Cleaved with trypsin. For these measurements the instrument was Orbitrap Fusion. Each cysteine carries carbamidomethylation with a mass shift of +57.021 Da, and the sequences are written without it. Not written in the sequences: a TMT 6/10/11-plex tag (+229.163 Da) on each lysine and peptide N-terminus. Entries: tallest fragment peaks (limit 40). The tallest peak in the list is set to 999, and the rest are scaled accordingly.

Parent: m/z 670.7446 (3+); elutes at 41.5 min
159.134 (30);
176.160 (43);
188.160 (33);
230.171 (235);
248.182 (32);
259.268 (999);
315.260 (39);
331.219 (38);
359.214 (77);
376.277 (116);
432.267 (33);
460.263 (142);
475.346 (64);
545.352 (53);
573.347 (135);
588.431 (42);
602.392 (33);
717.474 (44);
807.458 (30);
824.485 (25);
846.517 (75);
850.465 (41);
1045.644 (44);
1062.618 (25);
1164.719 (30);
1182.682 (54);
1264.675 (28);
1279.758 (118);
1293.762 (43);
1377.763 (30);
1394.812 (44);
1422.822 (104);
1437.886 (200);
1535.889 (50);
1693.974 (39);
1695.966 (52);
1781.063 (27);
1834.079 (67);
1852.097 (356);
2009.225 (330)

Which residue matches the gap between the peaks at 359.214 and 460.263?
Taking the difference yields 101.049, in agreement with threonine (T), residue mass 101.048.

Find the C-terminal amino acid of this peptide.
Lysine, K.

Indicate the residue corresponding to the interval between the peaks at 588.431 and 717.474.
The distance between the peaks is 129.043, which fits the residue mass of glutamate (E), 129.043.

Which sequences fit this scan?
ETLPHKEEIVK [0.99]

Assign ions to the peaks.
m/z 230.17: whole tag
m/z 331.22: a1
m/z 359.21: b1
m/z 376.28: y1
m/z 432.27: a2
m/z 460.26: b2
m/z 475.35: y2
m/z 545.35: a3
m/z 573.35: b3
m/z 588.43: y3
m/z 602.39: y6++
m/z 717.47: y4
m/z 807.46: b5
m/z 846.52: y5
m/z 850.47: int. PHKEE
m/z 1164.72: b6
m/z 1293.76: b7
m/z 1437.89: y8
m/z 1535.89: b9

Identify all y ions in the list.
y1, y2, y3, y4, y5, y6 and y8.

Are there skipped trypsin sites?
Missed after K6; count 1.